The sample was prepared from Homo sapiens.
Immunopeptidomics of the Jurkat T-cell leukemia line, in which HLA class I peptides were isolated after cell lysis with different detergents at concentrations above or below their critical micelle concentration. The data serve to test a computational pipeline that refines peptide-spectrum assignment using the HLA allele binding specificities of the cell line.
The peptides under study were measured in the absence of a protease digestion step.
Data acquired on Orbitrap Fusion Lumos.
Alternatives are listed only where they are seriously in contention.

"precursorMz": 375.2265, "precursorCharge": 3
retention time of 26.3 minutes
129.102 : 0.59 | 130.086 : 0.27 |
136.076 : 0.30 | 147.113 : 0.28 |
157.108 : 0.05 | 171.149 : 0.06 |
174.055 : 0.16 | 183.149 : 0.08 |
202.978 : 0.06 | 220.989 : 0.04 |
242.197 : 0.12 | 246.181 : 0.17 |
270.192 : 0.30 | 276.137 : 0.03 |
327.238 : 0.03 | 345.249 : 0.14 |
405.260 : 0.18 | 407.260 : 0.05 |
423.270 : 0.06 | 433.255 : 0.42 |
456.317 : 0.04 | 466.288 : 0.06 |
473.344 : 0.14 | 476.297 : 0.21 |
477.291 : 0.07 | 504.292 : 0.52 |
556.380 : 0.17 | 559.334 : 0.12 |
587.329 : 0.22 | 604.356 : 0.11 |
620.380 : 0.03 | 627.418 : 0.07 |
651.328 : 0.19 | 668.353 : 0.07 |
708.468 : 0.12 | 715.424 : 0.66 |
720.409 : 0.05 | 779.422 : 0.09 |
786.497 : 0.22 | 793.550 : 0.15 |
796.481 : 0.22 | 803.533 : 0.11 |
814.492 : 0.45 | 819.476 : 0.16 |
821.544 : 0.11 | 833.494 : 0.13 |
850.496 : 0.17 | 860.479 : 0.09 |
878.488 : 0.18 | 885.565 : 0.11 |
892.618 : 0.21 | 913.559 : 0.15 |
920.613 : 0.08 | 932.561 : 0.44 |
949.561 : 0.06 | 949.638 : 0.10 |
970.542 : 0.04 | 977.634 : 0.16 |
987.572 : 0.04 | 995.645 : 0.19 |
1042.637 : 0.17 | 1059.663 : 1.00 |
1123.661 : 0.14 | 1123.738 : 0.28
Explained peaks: y(1) (147.11), y(2) (246.18), y(3) (345.25), y(4) (473.34), y(5) (620.38), b(2) (270.19), b(3) (433.26), b(4) (504.29), b(5) (651.33), b(6) (779.42), b(7) (878.49), y(1)-H2O (129.10), y(1)-NH3 (130.09), y(3)-H2O (327.24), y(4)-NH3 (456.32), y(5)-CH4SO (556.38), y(6)-CH4SO (627.42), b(5)-CH4SO (587.33), b(6)-CH4SO (715.42), b(7)-CH4SO (814.49), b(7)-H2O (860.48), b(8)-CH4SO (913.56), a(2) (242.20), a(3) (405.26), a(4) (476.30), a(7) (850.50), p (1123.66), imm. Y (136.08)
Match: RIYAM[Oxidation]KVVK
Certainty: 99%
Modifications: oxidation on M5; Chemical formula: C51H90N14O12S; Calculated monoisotopic mass: 1122.6583 Da; Cleavages seen: 7 of 8; Protein: Protein kinase C iota type (PRKCI, P41743); Location: 278-286; Organism: Homo sapiens; Order not fixed by the main ion series: R1-I2